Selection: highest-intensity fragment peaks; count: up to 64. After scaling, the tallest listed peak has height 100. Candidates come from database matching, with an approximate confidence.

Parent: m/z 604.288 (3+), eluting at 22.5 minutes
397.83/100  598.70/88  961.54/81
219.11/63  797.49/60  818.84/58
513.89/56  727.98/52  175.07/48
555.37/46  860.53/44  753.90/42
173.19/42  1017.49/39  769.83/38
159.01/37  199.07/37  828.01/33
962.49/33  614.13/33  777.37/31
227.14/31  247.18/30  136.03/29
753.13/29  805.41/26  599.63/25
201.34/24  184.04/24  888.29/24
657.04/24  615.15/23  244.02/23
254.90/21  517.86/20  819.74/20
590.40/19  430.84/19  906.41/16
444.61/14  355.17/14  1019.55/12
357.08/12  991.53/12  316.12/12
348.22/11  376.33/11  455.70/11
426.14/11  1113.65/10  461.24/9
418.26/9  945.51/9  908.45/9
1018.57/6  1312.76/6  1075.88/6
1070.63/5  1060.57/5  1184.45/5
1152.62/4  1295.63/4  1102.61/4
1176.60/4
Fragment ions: 175.07 is y(1) +R | 418.26 is y(3) +NE | 316.12 is y(5)^2 +GR | 397.83 is y(6)^2 +Y | 555.37 is y(8)^2 +WE | 727.98 is y(11)^2 +EES | 357.08 is b(3) +SLR | 244.02 is b(4)^2 +E | 888.29 is b(7) +ESW | 444.61 is b(7)^2 | 1017.49 is b(8) +E | 818.84 is b(13)^2 | 906.41 is y(7)-17 | 173.19 is a(2) | 1152.62 is a(9) | 136.03 is immonium Y | 159.01 is immonium W | 1018.57 is b(8) iso1
Match: SLREESWEYGRNER [firm]
PTMs: none; Theoretical neutral mass: 1809.8394 Da; Intensity explained: 33%; Bond coverage: 8 of 13; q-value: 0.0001; From protein: Putative RNA-binding protein Luc7-like 1 (Luc7l, Q9CYI4); Residues: 331-344; Residues whose order the peaks leave open: S1-R3, E5-S6, G10-R11, N12-E13

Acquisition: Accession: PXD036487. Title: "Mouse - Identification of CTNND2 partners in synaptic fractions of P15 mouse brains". In terms of species, the sample is from Mus musculus. Brain subcellular fractionation gave CHAPS-solubilised synaptic membranes; co-IP used anti-CTNND2 or IgG cross-linked to protein G magnetic beads; on-bead trypsin/LysC digestion; C18 StageTip desalting; LC-MS/MS on an Orbitrap Fusion. Recorded for this sample: strain: Swiss; material: brain synaptic membrane fraction; time: postnatal day 15. Cleaved with trypsin. Mass spectrometer: Orbitrap Fusion. Fragmentation method: HCD. Expect fragment mass errors of up to 0.5 m/z.